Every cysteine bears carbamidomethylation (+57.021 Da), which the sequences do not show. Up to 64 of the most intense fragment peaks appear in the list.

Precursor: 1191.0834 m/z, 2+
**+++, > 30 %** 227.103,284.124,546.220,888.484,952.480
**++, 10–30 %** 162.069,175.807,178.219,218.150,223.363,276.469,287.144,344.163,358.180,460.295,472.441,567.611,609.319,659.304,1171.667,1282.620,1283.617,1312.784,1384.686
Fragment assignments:
218.150  y2 +AK
609.319  y5 +LYD
952.480  y8 +PVM(+15.99)
227.103  b2 +(+26.02)-EA
284.124  b3 +G
546.220  b5 +FD
659.304  b6 +I
888.484  y8-CH4SO
1171.667  y11-CH4SO
344.163  internal-PVM(+15.99)
Candidate: (+26.02)-EAGFDIIDGDSAIVPVM(+15.99)LYDAK
Probability correct: 40%
Other contenders: another sequence or form [60%]
Observed mass: 2380.152 Da

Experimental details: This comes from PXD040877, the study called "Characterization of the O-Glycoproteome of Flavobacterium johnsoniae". The material is from Flavobacterium johnsoniae UW101. Sample details: strain: UW101; extract: SDS-PAGE gel bands, trypsin digest. Protein digestion was performed with trypsin. Spectrometer: Orbitrap Fusion Lumos.